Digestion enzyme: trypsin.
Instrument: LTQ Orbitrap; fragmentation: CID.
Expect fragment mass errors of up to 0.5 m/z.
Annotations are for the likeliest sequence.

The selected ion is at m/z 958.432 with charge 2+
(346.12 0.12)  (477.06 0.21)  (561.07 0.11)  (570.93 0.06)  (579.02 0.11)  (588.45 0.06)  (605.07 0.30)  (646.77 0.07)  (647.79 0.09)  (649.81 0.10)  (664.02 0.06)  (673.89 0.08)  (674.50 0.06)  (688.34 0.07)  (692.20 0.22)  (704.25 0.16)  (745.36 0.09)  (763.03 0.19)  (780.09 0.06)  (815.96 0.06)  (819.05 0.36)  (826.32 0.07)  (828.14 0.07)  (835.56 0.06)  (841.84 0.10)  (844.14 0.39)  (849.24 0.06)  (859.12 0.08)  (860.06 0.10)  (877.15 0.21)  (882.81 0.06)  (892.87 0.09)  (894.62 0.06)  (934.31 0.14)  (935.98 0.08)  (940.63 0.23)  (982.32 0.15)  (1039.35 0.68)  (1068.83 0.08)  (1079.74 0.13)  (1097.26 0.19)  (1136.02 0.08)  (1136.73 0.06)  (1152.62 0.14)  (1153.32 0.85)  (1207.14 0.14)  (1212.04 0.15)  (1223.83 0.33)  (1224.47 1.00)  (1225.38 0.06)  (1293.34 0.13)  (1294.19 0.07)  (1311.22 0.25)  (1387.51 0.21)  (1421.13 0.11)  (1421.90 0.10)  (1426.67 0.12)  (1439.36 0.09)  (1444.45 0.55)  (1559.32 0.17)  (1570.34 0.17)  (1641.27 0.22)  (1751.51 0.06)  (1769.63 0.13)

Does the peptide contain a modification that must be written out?
No modifications to list.

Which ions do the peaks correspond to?
346.12 -> y3 | 477.06 -> y4 | 605.07 -> y5 | 704.25 -> y6 | 819.05 -> y7 | 982.32 -> y8 | 1039.35 -> y9 | 1153.32 -> y10 | 1224.47 -> y11 | 1387.51 -> y12 | 1444.45 -> y13 | 1559.32 -> y14 | 780.09 -> y14++ | 815.96 -> y15++ | 844.14 -> y16++ | 692.20 -> b7 | 763.03 -> b8 | 877.15 -> b9 | 934.31 -> b10 | 1097.26 -> b11 | 1212.04 -> b12 | 1311.22 -> b13 | 1439.36 -> b14 | 1570.34 -> b15 | 1641.27 -> b16 | 1769.63 -> b17 | 892.87 -> y17-H2O++ | 673.89 -> b7-H2O | 859.12 -> b9-H2O | 860.06 -> b9-NH3 | 1293.34 -> b13-H2O | 1751.51 -> b17-H2O | 664.02 -> a7 | 849.24 -> a9 | 1225.38 -> y11 iso1

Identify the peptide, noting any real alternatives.
  IDGADGYANGYDVQMAQK | 99%

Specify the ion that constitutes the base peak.
The signal at m/z 1224.47 is annotated y11: the last 11 residues (ANGYDVQMAQK), charge 1+.